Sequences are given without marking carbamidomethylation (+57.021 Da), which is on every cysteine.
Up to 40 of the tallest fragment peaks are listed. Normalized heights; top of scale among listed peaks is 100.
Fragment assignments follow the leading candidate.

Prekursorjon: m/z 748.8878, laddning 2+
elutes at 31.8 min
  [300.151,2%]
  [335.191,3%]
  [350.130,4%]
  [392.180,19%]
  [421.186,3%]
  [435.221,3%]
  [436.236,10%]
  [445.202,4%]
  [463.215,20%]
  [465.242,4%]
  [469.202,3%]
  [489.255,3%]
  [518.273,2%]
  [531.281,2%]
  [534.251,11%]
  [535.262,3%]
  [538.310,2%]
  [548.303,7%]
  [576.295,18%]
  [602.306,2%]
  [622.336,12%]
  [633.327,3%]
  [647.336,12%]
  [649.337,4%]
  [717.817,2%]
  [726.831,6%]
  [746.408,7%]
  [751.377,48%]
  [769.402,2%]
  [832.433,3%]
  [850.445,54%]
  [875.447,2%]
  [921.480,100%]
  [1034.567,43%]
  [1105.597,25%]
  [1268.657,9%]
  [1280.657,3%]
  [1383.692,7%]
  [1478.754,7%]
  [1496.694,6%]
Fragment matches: 335.191 -> y3, 436.236 -> y4, 622.336 -> y6, 751.377 -> y7, 850.445 -> y8, 921.480 -> y9, 1034.567 -> y10, 1105.597 -> y11, 1268.657 -> y12, 1383.692 -> y13, 392.180 -> b3, 463.215 -> b4, 576.295 -> b5, 647.336 -> b6, 746.408 -> b7, 875.447 -> b8, 518.273 -> y5-NH3, 832.433 -> y8-H2O, 445.202 -> b4-H2O, 435.221 -> a4, 548.303 -> a5, 300.151 -> internal-AVE, 350.130 -> internal-DYA
Candidate peptides:
#1 LDYALAVESVTTSK: 99%
Modifications: none
Bonds covered: 10 of 13
Protein's organism: Periconia digitata
Peptide ends: one end was not made by the enzyme
Residues the ladder does not order: S9-V10, T12-K14

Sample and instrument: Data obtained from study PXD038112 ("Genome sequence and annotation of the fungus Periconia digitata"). The sample was prepared from Periconia digitata. Sample conditions: strain: Y3 (CNCM I-4278); material: mycelium. Cleavage enzyme: trypsin. Measured on timsTOF Pro.